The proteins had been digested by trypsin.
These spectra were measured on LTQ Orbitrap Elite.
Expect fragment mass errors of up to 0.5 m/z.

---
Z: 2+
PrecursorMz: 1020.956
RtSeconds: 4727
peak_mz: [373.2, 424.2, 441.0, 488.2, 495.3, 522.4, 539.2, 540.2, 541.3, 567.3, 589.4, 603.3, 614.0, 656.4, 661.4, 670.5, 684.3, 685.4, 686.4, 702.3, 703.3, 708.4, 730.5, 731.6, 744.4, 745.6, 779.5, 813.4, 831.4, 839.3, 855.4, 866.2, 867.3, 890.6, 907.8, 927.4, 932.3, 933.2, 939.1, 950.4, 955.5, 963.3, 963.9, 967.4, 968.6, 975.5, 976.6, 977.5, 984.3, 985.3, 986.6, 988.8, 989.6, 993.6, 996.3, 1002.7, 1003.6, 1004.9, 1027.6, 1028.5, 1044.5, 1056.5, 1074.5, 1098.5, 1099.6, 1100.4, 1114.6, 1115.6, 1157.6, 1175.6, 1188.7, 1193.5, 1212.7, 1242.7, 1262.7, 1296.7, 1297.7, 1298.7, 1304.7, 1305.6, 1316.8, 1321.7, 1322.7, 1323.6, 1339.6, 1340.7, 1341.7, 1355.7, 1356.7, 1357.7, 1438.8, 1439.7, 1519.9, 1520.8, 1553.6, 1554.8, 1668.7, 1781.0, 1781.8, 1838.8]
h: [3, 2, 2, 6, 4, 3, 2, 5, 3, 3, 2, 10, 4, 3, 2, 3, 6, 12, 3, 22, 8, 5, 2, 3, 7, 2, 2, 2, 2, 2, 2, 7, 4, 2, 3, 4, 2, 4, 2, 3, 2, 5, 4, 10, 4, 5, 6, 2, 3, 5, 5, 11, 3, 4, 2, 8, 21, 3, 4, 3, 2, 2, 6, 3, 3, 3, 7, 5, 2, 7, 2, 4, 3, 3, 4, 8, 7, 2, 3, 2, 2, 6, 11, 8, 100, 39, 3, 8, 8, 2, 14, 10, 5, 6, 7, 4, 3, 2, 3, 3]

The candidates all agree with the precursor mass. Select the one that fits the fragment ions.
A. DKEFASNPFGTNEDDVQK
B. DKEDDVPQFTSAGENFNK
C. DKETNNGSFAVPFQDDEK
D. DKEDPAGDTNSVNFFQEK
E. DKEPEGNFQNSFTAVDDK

Candidate B, DKEDDVPQFTSAGENFNK. Compare the matched b and y ions: 3 for A, 24 for B, 8 for C, 8 for D and 6 for E.

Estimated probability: 90%
What each peak is:
ion	m/z
b3	373.2
b4	488.2
y4	522.4
b5	603.3
b6-H2O	684.3
b6-NH3	685.4
b6-NH3 M+1	686.4
b6	702.3
b6 M+1	703.3
y6	708.4
y7	779.5
b8	927.4
y9-NH3	950.4
y9	967.4
y9 M+1	968.6
b9-H2O	1056.5
b9	1074.5
y10	1114.6
y10 M+1	1115.6
b10-H2O	1157.6
b10	1175.6
b11	1262.7
y12-H2O	1321.7
y12-NH3	1322.7
y12-NH3 M+1	1323.6
y12	1339.6
y12 M+1	1340.7
y13	1438.8
y13 M+1	1439.7
y15	1668.7